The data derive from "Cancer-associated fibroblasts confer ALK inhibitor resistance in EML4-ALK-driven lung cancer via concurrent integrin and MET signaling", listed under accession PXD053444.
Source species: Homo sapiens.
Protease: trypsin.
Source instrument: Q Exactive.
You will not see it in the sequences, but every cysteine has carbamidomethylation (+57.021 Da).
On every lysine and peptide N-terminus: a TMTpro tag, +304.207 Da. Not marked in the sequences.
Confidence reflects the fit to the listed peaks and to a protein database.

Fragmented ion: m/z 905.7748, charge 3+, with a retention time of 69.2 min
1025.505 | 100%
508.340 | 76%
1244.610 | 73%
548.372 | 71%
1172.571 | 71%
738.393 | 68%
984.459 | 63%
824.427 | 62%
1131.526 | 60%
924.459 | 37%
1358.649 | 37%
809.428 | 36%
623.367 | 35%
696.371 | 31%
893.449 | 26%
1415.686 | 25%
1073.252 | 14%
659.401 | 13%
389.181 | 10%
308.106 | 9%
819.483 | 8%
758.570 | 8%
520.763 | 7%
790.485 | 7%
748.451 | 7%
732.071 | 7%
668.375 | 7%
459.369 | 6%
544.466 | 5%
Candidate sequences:
1) MPYQCFINGQFTDADDGK | 99%
Mods: only the fixed ones
Calculated monoisotopic mass: 2714.2966 Da
Intensity explained: 82%
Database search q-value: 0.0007
Protein: Mitochondrial 10-formyltetrahydrofolate dehydrogenase (ALDH1L2, Q3SY69)
Position in protein: 441-458
Species: Homo sapiens
Residues whose order the peaks leave open: M1-Y3, G17-K18
Ion assignments: y7 = 1025.505 | y2 = 508.340 | b7 = 1244.610 | y8 = 1172.571 | y4 = 738.393 | b5 = 984.459 | b4 = 824.427 | b6 = 1131.526 | y6 = 924.459 | b8 = 1358.649 | y5 = 809.428 | y3 = 623.367 | b3 = 696.371 | b9 = 1415.686 | int. PYQ = 389.181 | int. CF = 308.106 | a3 = 668.375